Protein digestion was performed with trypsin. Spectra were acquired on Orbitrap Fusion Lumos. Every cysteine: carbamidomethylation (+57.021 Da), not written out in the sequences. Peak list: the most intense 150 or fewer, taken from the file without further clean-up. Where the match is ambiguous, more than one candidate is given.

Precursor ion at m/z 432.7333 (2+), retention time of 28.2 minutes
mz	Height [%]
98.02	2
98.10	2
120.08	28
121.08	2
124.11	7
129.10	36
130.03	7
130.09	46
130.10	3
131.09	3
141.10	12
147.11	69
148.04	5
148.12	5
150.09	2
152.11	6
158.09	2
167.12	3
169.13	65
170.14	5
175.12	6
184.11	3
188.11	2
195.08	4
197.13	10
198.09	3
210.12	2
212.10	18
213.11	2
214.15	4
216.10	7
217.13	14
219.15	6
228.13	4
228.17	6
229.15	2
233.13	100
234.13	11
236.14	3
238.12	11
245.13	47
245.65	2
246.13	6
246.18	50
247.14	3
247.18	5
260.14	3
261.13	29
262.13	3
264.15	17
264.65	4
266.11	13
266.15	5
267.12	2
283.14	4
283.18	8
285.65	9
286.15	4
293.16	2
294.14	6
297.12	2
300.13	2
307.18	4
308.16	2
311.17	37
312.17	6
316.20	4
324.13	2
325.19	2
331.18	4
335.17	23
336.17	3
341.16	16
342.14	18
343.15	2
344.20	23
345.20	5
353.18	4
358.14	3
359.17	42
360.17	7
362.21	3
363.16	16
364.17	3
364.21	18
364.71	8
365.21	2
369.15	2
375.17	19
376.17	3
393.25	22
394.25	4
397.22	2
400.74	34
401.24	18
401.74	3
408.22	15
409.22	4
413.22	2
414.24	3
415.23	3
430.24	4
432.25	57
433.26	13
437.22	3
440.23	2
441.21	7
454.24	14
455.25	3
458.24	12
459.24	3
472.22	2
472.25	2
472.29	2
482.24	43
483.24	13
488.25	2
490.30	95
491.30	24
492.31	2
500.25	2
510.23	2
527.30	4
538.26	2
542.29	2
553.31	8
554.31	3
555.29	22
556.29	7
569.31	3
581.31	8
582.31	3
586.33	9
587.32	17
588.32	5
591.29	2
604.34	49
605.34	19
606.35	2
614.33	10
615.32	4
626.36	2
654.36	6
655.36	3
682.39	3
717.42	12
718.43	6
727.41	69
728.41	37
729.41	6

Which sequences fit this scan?
M(ox)INPFVK
Probability: 0.99
Close rivals: -

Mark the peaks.
147.11 [y1] | 246.18 [y2] | 393.25 [y3] | 490.30 [y4] | 245.65 [y4^2] | 604.34 [y5] | 717.42 [y6] | 261.13 [b2] | 375.17 [b3] | 472.22 [b4] | 129.10 [y1-18] | 130.09 [y1-17] | 228.17 [y2-18] | 229.15 [y2-17] | 472.29 [y4-18] | 587.32 [y5-17] | 197.13 [b2-64] | 311.17 [b3-64] | 358.14 [b3-17] | 408.22 [b4-64] | 555.29 [b5-64] | 654.36 [b6-64] | 233.13 [a2] | 400.74 [precursor-64^2] | 325.19 [int(INP)] | 344.20 [int(PFV)] | 359.17 [int(NPF)] | 458.24 [int(NPFV)] | 472.25 [int(INPF)] | 120.08 [immonium F] | 121.08 [immonium F 13C] | 130.10 [y1-18 13C] | 131.09 [y1-17 13C] | 148.12 [y1 13C] | 234.13 [a2 13C] | 247.18 [y2 13C] | 262.13 [b2 13C] | 312.17 [b3-64 13C] | 345.20 [int(PFV) 13C] | 360.17 [int(NPF) 13C] | 376.17 [b3 13C] | 394.25 [y3 13C] | 401.24 [precursor-64^2 13C] | 401.74 [precursor-64^2 13C2] | 409.22 [b4-64 13C] | 459.24 [int(NPFV) 13C] | 491.30 [y4 13C] | 492.31 [y4 13C2] | 556.29 [b5-64 13C] | 588.32 [y5-17 13C] | 605.34 [y5 13C] | 606.35 [y5 13C2] | 655.36 [b6-64 13C] | 718.43 [y6 13C]

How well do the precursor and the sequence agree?
-6.3 ppm, based on a calculated m/z of 432.7360.